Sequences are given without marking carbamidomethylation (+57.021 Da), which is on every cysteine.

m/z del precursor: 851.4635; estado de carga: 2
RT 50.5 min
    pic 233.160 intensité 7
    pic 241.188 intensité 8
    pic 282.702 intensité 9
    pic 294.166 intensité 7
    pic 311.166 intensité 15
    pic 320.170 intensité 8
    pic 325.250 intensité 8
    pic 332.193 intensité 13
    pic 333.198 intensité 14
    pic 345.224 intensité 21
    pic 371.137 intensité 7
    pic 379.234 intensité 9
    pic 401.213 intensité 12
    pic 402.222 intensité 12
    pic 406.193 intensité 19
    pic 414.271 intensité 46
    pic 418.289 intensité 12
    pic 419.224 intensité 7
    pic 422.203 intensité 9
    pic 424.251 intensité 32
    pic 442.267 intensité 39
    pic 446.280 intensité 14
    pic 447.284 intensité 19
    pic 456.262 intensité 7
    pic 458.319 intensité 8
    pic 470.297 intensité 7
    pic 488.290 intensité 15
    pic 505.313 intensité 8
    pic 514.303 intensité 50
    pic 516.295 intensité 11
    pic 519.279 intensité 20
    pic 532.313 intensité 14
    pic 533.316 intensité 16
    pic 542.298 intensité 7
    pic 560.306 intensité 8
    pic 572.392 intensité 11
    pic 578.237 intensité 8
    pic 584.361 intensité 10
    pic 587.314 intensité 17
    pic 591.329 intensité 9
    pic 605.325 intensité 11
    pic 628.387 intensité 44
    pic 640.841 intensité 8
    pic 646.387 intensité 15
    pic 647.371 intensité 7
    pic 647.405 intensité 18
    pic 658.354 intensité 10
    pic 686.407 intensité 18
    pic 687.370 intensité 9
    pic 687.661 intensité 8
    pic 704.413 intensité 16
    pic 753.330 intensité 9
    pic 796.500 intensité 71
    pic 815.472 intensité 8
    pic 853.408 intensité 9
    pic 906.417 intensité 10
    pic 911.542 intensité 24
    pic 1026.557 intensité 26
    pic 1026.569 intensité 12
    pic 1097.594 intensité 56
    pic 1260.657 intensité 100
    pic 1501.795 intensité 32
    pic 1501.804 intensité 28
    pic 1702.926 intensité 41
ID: SLAGLYADDPQLLLGR, 0.99
Mods: none; Elemental formula: C76H124N20O24; Error: +1.6 ppm; Intensity explained: 45%; Backbone bonds with an ion: 8 of 15; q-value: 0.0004; Taxon: Caulobacter vibrioides; Observed mass: 1700.912 Da
Explained peaks:
b4-H2O+: 311.17
y3+: 345.22
a5+: 414.27
b5-H2O+: 424.25
b5+: 442.27
y8++: 456.26
b6-H2O+: 587.31
b6+: 605.33
b7-H2O+: 658.35
y12++: 687.37
y7+: 796.50
b9+: 906.42
y8+: 911.54
y9+: 1026.56
y10+: 1097.59
y11+: 1260.66
y14+: 1501.80

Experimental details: Taxon: Caulobacter vibrioides NA1000. Conditions of this sample: strain: NA1000; medium: PYE. Cleavage enzyme: trypsin. Analysis was carried out on timsTOF Pro.